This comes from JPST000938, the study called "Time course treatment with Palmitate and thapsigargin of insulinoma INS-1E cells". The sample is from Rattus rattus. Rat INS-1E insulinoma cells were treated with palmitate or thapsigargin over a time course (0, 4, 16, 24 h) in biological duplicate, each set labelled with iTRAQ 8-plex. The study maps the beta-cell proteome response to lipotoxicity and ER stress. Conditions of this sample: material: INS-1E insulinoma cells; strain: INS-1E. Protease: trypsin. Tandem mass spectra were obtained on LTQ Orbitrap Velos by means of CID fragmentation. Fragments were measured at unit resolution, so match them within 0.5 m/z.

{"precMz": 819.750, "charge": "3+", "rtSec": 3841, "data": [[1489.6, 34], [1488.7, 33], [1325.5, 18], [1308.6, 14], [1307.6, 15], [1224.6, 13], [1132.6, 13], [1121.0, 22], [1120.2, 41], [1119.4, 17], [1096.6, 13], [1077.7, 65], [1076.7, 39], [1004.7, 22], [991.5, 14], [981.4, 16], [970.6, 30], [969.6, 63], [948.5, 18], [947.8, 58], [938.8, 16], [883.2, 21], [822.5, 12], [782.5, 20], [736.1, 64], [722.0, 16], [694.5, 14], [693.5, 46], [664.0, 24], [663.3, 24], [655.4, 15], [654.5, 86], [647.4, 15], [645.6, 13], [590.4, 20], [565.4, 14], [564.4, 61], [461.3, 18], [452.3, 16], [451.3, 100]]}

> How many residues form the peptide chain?
It contains 16 residues.

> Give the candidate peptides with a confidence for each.
[+304.2054]-GVEGYGNDQTYFEEIK[+304.2054] (prob. 0.99)

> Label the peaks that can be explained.
y1 451.3, b10-H2O++ 654.5, b11-H2O++ 736.1, y5 969.6, y2 564.4, b14++ 947.8, y3 693.5, b11 13C 1489.6, b11 1488.7, y5 13C 970.6, b10++ 663.3, b13++ 883.2, b3 590.4, a5 782.5, b2 461.3, b7 981.4, y1 13C 452.3, b4 647.4, y3 13C 694.5, y2 13C 565.4, b9 1224.6, y6 1132.6, b8 1096.6, y4 822.5

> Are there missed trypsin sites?
The peptide contains none.

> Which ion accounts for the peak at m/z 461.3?
The m/z 461.3 peak is b2, meaning the first 2 residues (GV), charge 1+.